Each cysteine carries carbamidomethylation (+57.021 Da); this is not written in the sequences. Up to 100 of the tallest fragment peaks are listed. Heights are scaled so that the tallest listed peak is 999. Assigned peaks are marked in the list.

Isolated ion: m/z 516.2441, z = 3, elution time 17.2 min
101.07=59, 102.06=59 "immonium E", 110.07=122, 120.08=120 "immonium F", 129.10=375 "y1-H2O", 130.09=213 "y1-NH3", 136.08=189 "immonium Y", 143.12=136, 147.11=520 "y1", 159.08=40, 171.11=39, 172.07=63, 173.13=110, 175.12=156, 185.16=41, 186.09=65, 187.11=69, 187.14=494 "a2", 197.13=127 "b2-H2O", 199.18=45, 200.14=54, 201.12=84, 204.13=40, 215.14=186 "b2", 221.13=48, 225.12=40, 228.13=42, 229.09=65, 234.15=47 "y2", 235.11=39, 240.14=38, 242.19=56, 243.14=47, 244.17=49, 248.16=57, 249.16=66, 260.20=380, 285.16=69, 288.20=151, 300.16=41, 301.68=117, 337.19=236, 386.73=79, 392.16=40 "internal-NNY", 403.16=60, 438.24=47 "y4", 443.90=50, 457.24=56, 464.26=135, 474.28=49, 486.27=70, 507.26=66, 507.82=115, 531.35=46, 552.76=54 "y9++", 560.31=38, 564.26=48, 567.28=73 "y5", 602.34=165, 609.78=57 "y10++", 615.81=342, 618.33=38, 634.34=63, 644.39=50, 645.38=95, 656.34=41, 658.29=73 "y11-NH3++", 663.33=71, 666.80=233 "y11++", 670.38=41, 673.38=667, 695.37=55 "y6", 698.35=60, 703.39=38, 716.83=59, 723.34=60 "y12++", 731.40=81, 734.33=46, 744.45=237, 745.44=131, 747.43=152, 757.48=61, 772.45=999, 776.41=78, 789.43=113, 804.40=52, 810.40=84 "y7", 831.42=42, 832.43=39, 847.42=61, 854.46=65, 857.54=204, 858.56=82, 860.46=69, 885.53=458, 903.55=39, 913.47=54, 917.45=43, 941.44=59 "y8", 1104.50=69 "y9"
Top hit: TLNNYMDKEGFSK, 0.99
Elemental formula: C67H103N17O23S
Mass error: -1.9 ppm
Explained intensity: 28%
Bonds covered: 11 of 12
Taxon: Vibrio cholerae
Stretches of unproven order: G10-F11

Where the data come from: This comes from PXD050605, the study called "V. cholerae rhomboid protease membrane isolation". The sample material stems from Vibrio cholerae O1 biovar El Tor str. N16961. Membrane fractions of Vibrio cholerae wild type, a glpG deletion mutant and an rssP insertion mutant were compared by label-free proteomics. The aim was to find proteins that need the rhomboid proteases GlpG or RssP for membrane localization. Enzyme used for proteolysis: trypsin. Measured on Orbitrap Fusion Lumos.